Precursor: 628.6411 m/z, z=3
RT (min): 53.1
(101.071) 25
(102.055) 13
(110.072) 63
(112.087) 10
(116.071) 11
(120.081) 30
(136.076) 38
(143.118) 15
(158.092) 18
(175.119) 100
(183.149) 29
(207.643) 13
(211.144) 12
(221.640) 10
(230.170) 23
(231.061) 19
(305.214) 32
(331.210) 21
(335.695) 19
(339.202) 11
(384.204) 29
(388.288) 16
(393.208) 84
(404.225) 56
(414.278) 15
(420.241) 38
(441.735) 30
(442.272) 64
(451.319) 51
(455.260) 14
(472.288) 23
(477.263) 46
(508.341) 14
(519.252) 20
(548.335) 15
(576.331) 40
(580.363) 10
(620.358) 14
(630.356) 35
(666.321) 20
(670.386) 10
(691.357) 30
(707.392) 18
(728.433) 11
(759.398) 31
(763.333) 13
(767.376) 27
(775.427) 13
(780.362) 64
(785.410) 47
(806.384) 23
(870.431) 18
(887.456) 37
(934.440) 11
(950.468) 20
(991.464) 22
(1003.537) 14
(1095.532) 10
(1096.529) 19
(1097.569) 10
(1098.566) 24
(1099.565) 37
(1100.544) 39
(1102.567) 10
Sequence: [+304.2071]-N[+0.9840]GVDDQGINFDTGAR 99%
Modifications: a TMTpro tag on the N-terminus and deamidation on N1
Elemental formula: C72[13C]7H123N21[15N]2O30
Theoretical neutral mass: 1882.8982 Da
Intensity explained: 37%
Cleavages seen: 12 of 14
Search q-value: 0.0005
Protein's organism: Arabidopsis thaliana
Neutral mass: 1882.901 Da
Fragment annotation: {"101.071": "immonium Q", "112.087": "immonium R-NH3", "120.081": "immonium F", "158.092": "y1-NH3+", "175.119": "y1+", "305.214": "cleaved tag", "404.225": "y4+", "420.241": "b1+", "477.263": "b2+", "519.252": "y5+", "548.335": "a3+", "576.331": "b3+", "666.321": "y6+", "691.357": "b4+", "763.333": "y7-NH3+", "780.362": "y7+", "806.384": "b5+", "934.440": "b6+", "950.468": "y9+", "991.464": "b7+"}

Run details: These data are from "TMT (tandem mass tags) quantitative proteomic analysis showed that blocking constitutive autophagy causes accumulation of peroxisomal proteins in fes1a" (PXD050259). Taxonomy: Arabidopsis thaliana. Recorded for this sample: material: seedlings; medium: MS solid medium. The digestion used trypsin. For these measurements the instrument was Q Exactive HF and fragmentation was done by HCD.